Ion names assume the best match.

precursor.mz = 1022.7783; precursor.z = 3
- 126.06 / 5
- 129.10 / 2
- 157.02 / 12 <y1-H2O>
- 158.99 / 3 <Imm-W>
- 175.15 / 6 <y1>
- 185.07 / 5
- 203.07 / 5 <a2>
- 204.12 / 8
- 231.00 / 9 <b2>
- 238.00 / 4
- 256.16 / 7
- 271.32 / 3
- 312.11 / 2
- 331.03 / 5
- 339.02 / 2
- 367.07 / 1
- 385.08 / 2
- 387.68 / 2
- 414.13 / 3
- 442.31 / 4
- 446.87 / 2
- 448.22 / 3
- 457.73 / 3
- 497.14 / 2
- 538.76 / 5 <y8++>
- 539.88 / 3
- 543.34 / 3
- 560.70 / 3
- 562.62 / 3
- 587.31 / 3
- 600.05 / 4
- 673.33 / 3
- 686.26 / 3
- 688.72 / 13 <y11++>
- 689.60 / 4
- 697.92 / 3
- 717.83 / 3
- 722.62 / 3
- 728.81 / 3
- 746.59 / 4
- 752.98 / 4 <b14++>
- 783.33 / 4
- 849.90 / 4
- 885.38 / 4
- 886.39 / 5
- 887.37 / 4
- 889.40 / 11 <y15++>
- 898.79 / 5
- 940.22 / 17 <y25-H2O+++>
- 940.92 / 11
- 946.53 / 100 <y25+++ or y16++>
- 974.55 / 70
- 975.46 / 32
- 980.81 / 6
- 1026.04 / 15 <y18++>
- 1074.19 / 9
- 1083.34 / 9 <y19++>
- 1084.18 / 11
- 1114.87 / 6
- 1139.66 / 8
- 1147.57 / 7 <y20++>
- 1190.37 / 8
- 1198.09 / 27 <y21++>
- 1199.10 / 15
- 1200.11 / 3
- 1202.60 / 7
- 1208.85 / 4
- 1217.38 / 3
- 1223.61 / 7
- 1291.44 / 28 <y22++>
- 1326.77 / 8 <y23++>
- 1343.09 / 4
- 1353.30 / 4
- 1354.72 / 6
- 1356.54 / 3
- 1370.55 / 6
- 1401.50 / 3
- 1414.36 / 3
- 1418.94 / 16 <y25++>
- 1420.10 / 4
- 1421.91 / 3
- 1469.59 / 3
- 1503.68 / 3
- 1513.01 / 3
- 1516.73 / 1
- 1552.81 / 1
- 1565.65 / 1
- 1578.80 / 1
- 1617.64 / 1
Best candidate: TEPSAWTQDTGDTNAN[+0.9840]GKDWGRNWSDR (prob. 95%)
Formula: C128H184N40O49
Calculated monoisotopic mass: 3065.3136 Da
Precursor mass error: -0.2 ppm
Intensity explained: 43%
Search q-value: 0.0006
Source protein: Protein LYRIC (Mtdh, Q80WJ7)
Taxon: Mus musculus
Measured neutral mass: 3065.313 Da
Order taken from the database: T1-E2, P3-S4, T10-D12, T13-N14, A15-N16, G17-D19, W20-D26

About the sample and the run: The sample is from Mus musculus. Sample conditions: strain: Swiss; material: brain synaptic membrane fraction; time: postnatal day 15. Proteins were proteolysed with trypsin. Acquisition details: instrument Orbitrap Fusion, fragmentation HCD. MS2 resolution: low (0.5 m/z tolerance).